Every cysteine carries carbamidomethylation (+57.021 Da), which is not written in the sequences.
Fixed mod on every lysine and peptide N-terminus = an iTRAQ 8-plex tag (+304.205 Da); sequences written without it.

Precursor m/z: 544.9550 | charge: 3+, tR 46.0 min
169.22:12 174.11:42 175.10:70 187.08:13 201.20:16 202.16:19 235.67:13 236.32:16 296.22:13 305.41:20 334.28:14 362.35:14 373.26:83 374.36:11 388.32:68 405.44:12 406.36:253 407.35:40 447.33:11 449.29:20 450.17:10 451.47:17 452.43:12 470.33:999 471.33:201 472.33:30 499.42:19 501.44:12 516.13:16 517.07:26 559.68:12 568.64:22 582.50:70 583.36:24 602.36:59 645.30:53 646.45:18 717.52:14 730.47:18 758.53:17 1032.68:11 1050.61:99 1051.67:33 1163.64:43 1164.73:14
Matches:
- TPVDDW(+31.99)IPPTR (confidence 0.85)
- anything else (confidence 0.15)
Mods: dioxidation on W6; Theoretical neutral mass: 1631.8462 Da; Precursor error: -1.8 ppm; Explained intensity: 76%; Backbone bonds with an ion: 6 of 10; Observed mass: 1631.843 Da; Order not shown by the fragments: P2-V3, D4-W6, P9-T10
Identified fragments: {"470.33": "y4", "406.36": "b1", "471.33": "y4 M+1", "1050.61": "b6", "373.26": "y3", "582.50": "b7++", "175.10": "y1", "602.36": "b3", "1163.64": "b7", "407.35": "b1 M+1", "1051.67": "b6 M+1", "1164.73": "b7 M+1", "374.36": "y3 M+1"}

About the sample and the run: Source organism: Rattus rattus. The sample: material: INS-1E insulinoma cells; strain: INS-1E. Proteolysis: trypsin. Run on LTQ Orbitrap Velos, fragmented with CID. Expect fragment mass errors of up to 0.5 m/z.